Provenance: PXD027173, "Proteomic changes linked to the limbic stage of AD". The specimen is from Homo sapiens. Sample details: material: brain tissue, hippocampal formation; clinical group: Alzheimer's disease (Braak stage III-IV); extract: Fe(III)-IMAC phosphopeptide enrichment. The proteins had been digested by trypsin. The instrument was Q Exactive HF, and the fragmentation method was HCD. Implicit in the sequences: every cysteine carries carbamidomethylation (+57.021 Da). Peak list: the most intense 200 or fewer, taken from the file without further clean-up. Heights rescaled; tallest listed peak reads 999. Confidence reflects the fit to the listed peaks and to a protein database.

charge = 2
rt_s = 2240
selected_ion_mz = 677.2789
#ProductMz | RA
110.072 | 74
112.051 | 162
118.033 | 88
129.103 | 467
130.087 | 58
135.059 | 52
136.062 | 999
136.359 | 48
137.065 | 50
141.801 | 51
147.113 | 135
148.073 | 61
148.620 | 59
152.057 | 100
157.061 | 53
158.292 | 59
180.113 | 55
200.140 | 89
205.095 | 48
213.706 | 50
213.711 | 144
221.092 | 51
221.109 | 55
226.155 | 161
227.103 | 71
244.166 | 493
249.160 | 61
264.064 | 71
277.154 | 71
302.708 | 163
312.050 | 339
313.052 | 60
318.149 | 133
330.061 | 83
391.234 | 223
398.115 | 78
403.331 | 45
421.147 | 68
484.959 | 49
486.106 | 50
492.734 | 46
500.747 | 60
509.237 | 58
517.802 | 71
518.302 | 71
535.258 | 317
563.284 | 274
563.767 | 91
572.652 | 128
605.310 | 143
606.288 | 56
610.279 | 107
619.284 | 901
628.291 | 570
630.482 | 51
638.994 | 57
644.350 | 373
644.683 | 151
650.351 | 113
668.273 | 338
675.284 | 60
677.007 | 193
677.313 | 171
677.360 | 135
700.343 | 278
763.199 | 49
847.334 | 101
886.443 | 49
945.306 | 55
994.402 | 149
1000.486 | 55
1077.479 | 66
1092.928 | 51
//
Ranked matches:
1. EGS(ph)GGSVHGDFPK, probability 99%
Calculated monoisotopic mass: 1352.5398 Da
Mass error: +2.5 ppm
Cleavages seen: 7 of 12
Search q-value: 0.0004
Protein match: Isoform 12 of Sorbin and SH3 domain-containing protein 1 (SORBS1, Q9BX66-12)
Residues: 792-804
Organism: Homo sapiens
Order not shown by the fragments: E1-S3, S6-V7, G9-D10
What each peak is:
110.072	imm. H
129.103	y1-H2O
130.087	y1-NH3
147.113	y1
226.155	y2-H2O
244.166	y2
391.234	y3
500.747	y10^2+
535.258	y11-H3PO4^2+
563.284	y5
563.767	y12-H3PO4^2+
628.291	p-H3PO4^2+
668.273	p-H2O^2+
700.343	y6
886.443	y8
945.306	b10-H2O
1000.486	y10